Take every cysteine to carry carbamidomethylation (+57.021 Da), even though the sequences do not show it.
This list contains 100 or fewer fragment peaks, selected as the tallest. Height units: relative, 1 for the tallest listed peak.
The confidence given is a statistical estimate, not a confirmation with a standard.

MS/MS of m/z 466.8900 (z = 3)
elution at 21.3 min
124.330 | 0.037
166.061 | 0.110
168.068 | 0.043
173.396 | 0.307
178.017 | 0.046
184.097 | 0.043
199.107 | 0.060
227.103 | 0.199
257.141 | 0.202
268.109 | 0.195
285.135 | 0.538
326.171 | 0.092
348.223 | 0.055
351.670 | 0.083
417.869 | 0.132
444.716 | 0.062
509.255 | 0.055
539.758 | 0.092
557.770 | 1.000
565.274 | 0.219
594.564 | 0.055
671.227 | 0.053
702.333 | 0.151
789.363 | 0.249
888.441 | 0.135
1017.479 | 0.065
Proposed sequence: FHPEVSHGEFGR (very strong, 99%)
PTMs: none
Calculated monoisotopic mass: 1397.6476 Da
Precursor error: +0.4 ppm
Intensity explained: 75%
Backbone bonds with an ion: 7 of 11
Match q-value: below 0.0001
Protein: GMP synthase [glutamine-hydrolyzing] (guaA, A0A0D8FXT2)
Location: 172-183
Taxon: Ferrimicrobium acidiphilum
Observed mass: 1397.648 Da
Specificity: one end was not made by the enzyme
Order taken from the database: G8-R12
Labelled peaks: 565.27: y5, 702.33: y6, 351.67: y6++, 789.36: y7, 888.44: y8, 444.72: y8++, 1017.48: y9, 557.77: y10++, 417.87: y11+++, 285.14: b2, 257.14: a2, 199.11: PE-CO internal, 227.10: PE internal, 326.17: PEV internal

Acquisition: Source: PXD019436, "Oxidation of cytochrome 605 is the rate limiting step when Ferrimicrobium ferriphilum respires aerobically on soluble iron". Sample species: Ferrimicrobium acidiphilum DSM 19497. The sample: run type: fraction series; strain: DSM 19497; material: cells; fraction: basic reverse phase fraction 07. The proteins underwent trypsin digestion. Fragmentation was carried out by HCD, with Orbitrap Fusion as the instrument.